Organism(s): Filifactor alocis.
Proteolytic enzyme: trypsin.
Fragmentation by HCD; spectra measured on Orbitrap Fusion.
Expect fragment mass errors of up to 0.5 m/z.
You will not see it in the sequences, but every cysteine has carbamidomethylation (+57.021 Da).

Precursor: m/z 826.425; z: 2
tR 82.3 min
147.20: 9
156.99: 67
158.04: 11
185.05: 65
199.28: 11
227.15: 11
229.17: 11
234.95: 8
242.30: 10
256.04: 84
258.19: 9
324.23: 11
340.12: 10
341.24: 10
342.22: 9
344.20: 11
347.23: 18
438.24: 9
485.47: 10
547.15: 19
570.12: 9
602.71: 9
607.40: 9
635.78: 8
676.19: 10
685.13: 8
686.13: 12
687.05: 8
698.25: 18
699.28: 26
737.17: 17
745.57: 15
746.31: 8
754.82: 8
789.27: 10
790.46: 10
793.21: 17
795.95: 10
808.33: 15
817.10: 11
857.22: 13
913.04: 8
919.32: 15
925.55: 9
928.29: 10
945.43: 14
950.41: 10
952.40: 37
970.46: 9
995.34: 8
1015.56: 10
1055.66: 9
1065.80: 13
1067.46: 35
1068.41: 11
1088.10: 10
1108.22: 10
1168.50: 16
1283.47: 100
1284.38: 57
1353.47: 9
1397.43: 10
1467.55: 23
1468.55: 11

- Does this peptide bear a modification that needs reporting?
  The answer is no.

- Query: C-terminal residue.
  Lysine (K)

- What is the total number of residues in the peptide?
  The peptide is 15 residues long.

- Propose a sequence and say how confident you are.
  AIALDTDYIETVAEK
Estimated confidence: confident

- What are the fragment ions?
  - 156.99: a2
- 185.05: b2
- 256.04: b3
- 347.23: y3
- 547.15: y5
- 676.19: y6
- 789.27: y7
- 952.40: y8
- 1067.46: y9
- 1068.41: y9 13C
- 1168.50: y10
- 1283.47: y11
- 1284.38: y11 13C
- 1467.55: y13
- 1468.55: y13 13C

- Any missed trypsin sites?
  Count: 0.

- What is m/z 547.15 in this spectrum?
  Peak m/z 547.15 -> y5: the last 5 residues (TVAEK), charge 1+.